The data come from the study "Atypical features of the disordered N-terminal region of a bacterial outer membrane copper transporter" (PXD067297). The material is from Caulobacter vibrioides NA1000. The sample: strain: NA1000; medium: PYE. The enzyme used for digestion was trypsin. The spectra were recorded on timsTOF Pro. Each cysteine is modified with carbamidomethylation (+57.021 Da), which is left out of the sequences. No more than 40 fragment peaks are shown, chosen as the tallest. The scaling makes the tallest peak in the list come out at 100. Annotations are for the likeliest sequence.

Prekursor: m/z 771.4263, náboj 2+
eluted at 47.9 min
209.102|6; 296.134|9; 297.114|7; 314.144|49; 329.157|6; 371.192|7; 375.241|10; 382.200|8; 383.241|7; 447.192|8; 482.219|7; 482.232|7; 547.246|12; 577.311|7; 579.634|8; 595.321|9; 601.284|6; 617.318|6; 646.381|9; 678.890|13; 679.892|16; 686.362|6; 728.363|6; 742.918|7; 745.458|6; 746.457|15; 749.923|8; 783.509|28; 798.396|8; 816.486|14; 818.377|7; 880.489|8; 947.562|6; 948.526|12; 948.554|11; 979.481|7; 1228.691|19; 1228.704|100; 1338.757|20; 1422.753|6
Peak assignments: 296.134: b3-H2O, 297.114: b3-NH3, 314.144: b3, 375.241: y3, 482.232: b5, 577.311: b6-H2O, 595.321: b6, 646.381: y6, 678.890: y13 2+, 745.458: y7, 816.486: y8, 1228.704: y12, 1338.757: y13-H2O
Interpretation: NAQPALMAVSLAVTR
Assignment confidence: secure
PTMs: none
Mass error: -1.0 ppm
Matched intensity: 51%
Bonds covered: 8 of 14
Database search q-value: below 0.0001
Protein: Malonyl CoA-acyl carrier protein transacylase (CCNA_01746, A0A0H3C853)
Residues: 60-74
Taxon: Caulobacter vibrioides
Order not shown by the fragments: N1-A2, P4-A5, S10-A12, V13-R15